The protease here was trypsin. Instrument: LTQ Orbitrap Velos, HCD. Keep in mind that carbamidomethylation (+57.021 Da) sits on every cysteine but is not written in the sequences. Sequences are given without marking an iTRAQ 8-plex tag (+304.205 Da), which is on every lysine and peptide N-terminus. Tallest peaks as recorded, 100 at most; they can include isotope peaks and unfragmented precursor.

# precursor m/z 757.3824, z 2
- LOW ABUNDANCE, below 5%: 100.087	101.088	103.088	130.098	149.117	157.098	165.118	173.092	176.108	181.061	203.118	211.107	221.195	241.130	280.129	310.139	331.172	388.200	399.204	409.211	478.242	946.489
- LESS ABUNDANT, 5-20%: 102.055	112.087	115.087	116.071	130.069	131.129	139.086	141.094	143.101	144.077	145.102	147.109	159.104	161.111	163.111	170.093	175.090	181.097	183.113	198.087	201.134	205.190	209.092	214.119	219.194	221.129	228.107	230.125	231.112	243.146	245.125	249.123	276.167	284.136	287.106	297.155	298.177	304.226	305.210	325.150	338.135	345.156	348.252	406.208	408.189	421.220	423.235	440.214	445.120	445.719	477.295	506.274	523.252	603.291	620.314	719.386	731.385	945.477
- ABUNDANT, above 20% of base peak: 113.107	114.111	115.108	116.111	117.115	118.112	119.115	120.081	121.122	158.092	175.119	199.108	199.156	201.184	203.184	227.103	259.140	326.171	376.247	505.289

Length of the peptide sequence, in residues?
Peptide length = 10 residues.

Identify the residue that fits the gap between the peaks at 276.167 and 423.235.
That is a gap of 147.068, so it matches phenylalanine (F) (residue mass 147.068).

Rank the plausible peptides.
- AEPEVNM[+15.9949]FTR	secure

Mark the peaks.
102.055 = imm E; 112.087 = imm R-17; 113.107 = reporter; 114.111 = reporter; 115.108 = reporter; 116.111 = reporter; 117.115 = reporter; 118.112 = reporter; 119.115 = reporter; 121.122 = reporter; 158.092 = y1-17; 175.119 = y1; 259.140 = y2-17; 276.167 = y2; 305.210 = whole tag; 326.171 = int. PEV; 348.252 = a1; 376.247 = b1; 406.208 = y3-17; 423.235 = y3; 440.214 = int. PEVN; 477.295 = a2; 505.289 = b2; 506.274 = y4-64; 620.314 = y5-64; 719.386 = y6-64; 731.385 = b4; 945.477 = y8-64; 946.489 = y8-64 iso1

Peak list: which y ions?
y1, y2 and y3.

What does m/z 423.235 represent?
At m/z 423.235: y3, corresponding to the last 3 residues (FTR), charge 1+.